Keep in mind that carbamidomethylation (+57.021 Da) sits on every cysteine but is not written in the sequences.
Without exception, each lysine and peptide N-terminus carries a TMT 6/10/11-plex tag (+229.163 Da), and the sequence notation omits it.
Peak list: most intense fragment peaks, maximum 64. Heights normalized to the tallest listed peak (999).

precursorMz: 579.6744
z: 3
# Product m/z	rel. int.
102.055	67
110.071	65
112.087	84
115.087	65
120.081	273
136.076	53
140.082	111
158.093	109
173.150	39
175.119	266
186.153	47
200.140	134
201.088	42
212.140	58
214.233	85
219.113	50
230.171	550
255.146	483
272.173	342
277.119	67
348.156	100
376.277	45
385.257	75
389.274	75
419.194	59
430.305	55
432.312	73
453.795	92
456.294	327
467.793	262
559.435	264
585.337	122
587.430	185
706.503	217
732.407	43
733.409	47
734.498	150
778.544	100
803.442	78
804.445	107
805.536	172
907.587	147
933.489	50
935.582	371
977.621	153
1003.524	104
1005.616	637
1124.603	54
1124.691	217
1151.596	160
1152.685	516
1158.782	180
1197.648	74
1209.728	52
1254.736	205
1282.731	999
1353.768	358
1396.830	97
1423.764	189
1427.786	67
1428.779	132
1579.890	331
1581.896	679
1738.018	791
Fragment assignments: 102.055 -> imm. E, 112.087 -> imm. R-NH3, 120.081 -> imm. F, 158.093 -> y1-NH3, 175.119 -> y1, 230.171 -> whole tag, 255.146 -> y2-NH3, 272.173 -> y2, 348.156 -> internal FAE, 385.257 -> y3, 419.194 -> internal FAEA, 456.294 -> y4, 467.793 -> b4²⁺, 559.435 -> a1, 585.337 -> y5, 587.430 -> b1, 706.503 -> a2, 732.407 -> y6, 734.498 -> b2, 803.442 -> y7, 805.536 -> b3, 977.621 -> a5, 1003.524 -> y9, 1005.616 -> b5, 1124.691 -> a6, 1152.685 -> b6
Proposed sequence: KFAEAFEAIPR
Probability correct: 99%
Modified residues: only the fixed ones
Monoisotopic mass: 1736.0027 Da
Precursor error: -0.8 ppm
Cleavages seen: 10 of 10
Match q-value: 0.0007
From protein: T-complex protein 1 subunit theta (CCT8, P50990)
Residues: 440-450
Protein's organism: Homo sapiens
Precursor neutral mass: 1736.001 Da
Order not fixed by the main ion series: none

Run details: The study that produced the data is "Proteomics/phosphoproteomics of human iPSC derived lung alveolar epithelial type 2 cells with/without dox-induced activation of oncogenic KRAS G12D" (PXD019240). Organism of origin: Homo sapiens. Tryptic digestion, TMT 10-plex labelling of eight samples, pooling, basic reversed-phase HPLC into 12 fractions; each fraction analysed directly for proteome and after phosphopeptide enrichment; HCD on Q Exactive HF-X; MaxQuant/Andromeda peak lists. Proteolytic enzyme: trypsin. Acquired on Q Exactive HF-X. Peaks come from MaxQuant's processed lists, in which most multiply charged fragments are given as 1+.